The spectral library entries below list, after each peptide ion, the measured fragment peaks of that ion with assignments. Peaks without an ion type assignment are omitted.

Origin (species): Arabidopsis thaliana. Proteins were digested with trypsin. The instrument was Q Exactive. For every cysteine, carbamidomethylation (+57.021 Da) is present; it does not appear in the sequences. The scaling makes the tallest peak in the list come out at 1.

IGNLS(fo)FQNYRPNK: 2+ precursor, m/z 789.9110
pic 1465.72 / 0.163 = y12
pic 1294.67 / 0.182 = y10
pic 1221.61 / 0.154 = b10
pic 1181.58 / 1.000 = y9
pic 1164.56 / 0.177 = y9-NH3
pic 1066.55 / 0.392 = y8
pic 919.48 / 0.242 = y7
pic 902.45 / 0.084 = b8
pic 884.44 / 0.031 = b8-H2O
pic 733.37 / 0.191 = y12++
pic 724.85 / 0.067 = y12-NH3++
pic 704.85 / 0.080 = y11++
pic 696.34 / 0.032 = y11-NH3++
pic 677.38 / 0.106 = y5
pic 647.83 / 0.046 = y10++
pic 533.77 / 0.026 = y8++
pic 514.32 / 0.107 = y4
pic 358.21 / 0.088 = y3
Probability correct: 90%